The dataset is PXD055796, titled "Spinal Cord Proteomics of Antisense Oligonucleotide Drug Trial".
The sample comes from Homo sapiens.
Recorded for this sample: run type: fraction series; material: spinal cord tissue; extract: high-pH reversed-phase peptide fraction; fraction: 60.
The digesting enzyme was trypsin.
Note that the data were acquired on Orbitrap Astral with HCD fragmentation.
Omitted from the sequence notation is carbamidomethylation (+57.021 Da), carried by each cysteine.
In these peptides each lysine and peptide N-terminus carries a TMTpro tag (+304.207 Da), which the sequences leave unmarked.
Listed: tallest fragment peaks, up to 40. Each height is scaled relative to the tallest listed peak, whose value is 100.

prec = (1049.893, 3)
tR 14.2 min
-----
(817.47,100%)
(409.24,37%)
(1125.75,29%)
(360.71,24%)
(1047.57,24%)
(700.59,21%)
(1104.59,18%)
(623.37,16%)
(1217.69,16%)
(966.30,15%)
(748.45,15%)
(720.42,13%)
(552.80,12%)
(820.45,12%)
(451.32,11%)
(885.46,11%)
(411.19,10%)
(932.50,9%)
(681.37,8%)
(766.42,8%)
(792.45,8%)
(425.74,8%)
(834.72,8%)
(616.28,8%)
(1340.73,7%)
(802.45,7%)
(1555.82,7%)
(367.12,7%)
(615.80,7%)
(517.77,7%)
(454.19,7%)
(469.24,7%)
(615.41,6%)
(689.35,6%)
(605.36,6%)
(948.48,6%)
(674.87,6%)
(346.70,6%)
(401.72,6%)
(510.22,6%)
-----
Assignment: TQASQVQGLGSLEEAVEALDPPGDK 0.90
Mods: only the fixed ones | Chemical formula: C123[13C]14H225N31[15N]4O48 | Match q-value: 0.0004 | Residues whose order the peaks leave open: T1-A3, S4-Q5, V6-Q7, G10-L19, G23-D24
Fragment ions: [(360.71, "y4^2+"), (409.24, "y5^2+"), (451.32, "y1"), (605.36, "b3"), (623.37, "y3"), (720.42, "y4"), (792.45, "a5"), (802.45, "b5-18"), (817.47, "y5"), (820.45, "b5"), (885.46, "y14-17^2+"), (932.50, "y6"), (1047.57, "b7"), (1104.59, "b8"), (1217.69, "b9")]